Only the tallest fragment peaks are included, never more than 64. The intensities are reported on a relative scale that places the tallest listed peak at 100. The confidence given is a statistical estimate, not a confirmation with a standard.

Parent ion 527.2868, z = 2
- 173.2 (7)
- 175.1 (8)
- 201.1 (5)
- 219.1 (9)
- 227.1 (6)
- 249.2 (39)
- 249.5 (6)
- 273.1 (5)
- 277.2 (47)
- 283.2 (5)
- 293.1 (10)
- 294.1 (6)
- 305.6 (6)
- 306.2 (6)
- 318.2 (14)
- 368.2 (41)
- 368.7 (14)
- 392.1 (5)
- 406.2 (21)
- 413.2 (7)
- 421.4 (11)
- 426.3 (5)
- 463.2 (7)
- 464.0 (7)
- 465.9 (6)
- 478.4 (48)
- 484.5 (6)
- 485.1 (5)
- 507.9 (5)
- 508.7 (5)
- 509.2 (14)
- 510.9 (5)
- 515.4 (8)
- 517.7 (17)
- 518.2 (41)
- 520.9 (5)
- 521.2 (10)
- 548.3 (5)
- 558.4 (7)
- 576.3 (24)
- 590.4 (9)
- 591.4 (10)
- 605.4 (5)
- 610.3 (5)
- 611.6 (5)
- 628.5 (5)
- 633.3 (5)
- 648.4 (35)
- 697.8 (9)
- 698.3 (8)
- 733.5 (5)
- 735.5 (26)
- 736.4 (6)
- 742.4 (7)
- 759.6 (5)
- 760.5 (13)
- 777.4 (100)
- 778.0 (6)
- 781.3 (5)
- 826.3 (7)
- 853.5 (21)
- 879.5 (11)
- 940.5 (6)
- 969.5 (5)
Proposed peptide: LYEGLGFVR (secure)
Chemical formula: C50H76N12O13
Theoretical neutral mass: 1052.5655 Da
Matched intensity: 53%
Backbone bonds with an ion: 7 of 8
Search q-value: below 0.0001
Residues the ladder does not order: F7-V8
Explained peaks: 175.1 y1, 249.2 a2, 277.2 b2, 406.2 b3, 421.4 y3, 463.2 b4, 478.4 y4, 518.2 parent-18^2+, 548.3 a5, 558.4 b5-18, 576.3 b5, 591.4 y5, 605.4 a6, 633.3 b6, 648.4 y6, 760.5 y7-17, 777.4 y7, 879.5 b8, 940.5 y8

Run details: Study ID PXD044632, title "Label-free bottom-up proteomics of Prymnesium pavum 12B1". Sample from Prymnesium parvum. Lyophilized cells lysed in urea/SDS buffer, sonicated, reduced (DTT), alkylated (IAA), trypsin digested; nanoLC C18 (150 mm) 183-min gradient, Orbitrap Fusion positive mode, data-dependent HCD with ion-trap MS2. The proteins were cleaved with trypsin. Spectra from Orbitrap Fusion, fragmentation method CID. The fragment scans are low resolution (about ±0.5 m/z).